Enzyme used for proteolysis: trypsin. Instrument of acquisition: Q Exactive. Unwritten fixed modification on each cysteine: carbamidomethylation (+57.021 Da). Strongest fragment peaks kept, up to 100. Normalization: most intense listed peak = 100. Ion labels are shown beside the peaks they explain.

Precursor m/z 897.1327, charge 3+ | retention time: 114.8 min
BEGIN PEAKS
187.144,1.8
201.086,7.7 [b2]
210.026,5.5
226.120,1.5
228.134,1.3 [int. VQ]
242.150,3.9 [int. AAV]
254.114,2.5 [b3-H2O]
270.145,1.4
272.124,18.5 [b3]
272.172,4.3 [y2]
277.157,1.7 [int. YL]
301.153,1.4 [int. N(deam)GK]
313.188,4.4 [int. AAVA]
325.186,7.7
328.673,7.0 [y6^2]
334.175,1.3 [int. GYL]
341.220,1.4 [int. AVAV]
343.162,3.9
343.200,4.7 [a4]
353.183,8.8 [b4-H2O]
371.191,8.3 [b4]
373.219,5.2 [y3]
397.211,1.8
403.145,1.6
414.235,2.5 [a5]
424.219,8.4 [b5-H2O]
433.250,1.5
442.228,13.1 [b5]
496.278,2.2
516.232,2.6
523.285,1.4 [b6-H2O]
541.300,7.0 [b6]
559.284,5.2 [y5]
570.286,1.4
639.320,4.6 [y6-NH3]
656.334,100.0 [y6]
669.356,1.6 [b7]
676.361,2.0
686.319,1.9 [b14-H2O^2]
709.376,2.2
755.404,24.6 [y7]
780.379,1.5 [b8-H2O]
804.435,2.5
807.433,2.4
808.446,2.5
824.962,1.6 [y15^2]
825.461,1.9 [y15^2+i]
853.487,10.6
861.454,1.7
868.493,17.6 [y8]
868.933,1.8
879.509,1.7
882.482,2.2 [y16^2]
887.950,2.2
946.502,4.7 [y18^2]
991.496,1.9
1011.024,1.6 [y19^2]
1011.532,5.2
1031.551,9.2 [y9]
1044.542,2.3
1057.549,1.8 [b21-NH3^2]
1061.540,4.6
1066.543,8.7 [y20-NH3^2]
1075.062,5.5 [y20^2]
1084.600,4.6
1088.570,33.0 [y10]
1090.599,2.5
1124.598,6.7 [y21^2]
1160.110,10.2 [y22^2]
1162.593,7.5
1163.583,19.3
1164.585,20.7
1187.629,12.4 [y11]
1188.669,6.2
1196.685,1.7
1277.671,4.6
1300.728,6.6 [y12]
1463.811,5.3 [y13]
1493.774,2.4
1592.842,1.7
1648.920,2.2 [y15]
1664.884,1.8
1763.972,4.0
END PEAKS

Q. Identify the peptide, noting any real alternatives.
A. EAAVAVQEGAN(deam)GKYLVGYLVPGETPR
ID confidence: 0.98
Alternatives: nothing close

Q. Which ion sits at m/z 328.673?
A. That's y6^2 at m/z 328.673, in other words the last 6 residues (PGETPR), charge 2+.

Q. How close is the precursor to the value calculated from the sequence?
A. By calculation the m/z is 897.1326, which means an error of +0.1 ppm.